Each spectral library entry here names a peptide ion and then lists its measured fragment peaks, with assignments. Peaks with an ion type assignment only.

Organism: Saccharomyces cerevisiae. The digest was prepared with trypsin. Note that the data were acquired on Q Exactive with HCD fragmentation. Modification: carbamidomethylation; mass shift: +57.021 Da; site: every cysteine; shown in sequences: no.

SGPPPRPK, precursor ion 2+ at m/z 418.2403
[691.418, 46] y6
[594.368, 482] y5
[497.316, 190] y4
[346.214, 708] y6++
[297.688, 208] y5++
[242.111, 55] b3
[147.112, 375] y1
[145.061, 62] b2
[130.085, 197] y1-NH3
[129.102, 497] y1-H2O
[117.066, 51] a2
[84.081, 449] immonium K-NH3
[70.066, 999] immonium P
[60.045, 156] a1
Certainty: probable

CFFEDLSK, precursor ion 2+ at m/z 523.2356
[885.433, 64] y7
[738.365, 397] y6
[681.231, 30] b5-H2O
[591.297, 153] y5
[573.286, 50] y5-H2O
[514.231, 31] p-H2O++
[505.228, 28] int(FEDL)
[462.254, 149] y4
[455.174, 49] b3
[392.144, 244] int(FED)
[358.160, 22] int(EDL)
[347.228, 164] y3
[316.152, 21] int(DLS)
[308.105, 132] b2
[290.095, 25] b2-H2O
[280.110, 999] a2
[277.117, 78] int(FE)
[249.123, 40] int(FE-CO)
[245.075, 38] int(ED)
[234.144, 312] y2
[216.133, 108] y2-H2O
[201.123, 80] int(LS)
[173.128, 177] int(LS-CO)
[147.112, 218] y1
[133.043, 342] a1
[130.086, 109] y1-NH3
[129.102, 195] y1-H2O
[120.081, 622] immonium F
[102.055, 22] immonium E
[88.039, 23] immonium D
[86.097, 320] immonium L/I
[84.081, 194] immonium K-NH3
[84.045, 23] immonium E-H2O
Certainty: secure